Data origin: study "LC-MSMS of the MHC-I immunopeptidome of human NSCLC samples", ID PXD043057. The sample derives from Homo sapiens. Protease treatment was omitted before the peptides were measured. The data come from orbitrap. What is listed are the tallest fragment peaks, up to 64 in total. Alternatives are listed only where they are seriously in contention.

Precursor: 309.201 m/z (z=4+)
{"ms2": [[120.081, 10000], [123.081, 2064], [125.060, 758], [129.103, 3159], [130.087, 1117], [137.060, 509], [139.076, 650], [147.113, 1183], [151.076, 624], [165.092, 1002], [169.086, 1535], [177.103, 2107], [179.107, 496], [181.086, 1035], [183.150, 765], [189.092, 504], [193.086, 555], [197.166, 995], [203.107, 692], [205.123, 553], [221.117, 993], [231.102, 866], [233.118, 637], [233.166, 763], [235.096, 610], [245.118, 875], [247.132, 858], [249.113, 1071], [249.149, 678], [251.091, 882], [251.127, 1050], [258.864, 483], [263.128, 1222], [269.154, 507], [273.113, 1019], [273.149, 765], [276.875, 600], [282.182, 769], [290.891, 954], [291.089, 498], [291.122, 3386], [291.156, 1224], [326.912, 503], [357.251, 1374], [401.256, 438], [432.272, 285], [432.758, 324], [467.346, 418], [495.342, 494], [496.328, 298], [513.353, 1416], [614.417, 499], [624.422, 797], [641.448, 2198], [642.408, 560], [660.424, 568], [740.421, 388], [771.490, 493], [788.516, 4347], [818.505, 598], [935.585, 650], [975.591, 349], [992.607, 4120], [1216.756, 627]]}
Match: KIGFFKRPLK - 0.99
Elemental formula: C61H100N16O11 | Theoretical neutral mass: 1232.7757 Da | Explained intensity: 45% | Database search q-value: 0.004 | From protein: Integrin alpha-1 (ITGA1, P56199) | Protein positions: 1165-1174
Explained peaks:
147.11  y1+
357.25  y3+
513.35  y4+
641.45  y5+
788.52  y6+
935.59  y7+
992.61  y8+
129.10  y1-H2O+
130.09  y1-NH3+
495.34  y4-H2O+
496.33  y4-NH3+
624.42  y5-NH3+
771.49  y6-NH3+
282.18  b3-NH3+
432.27  int. FKR
120.08  imm. F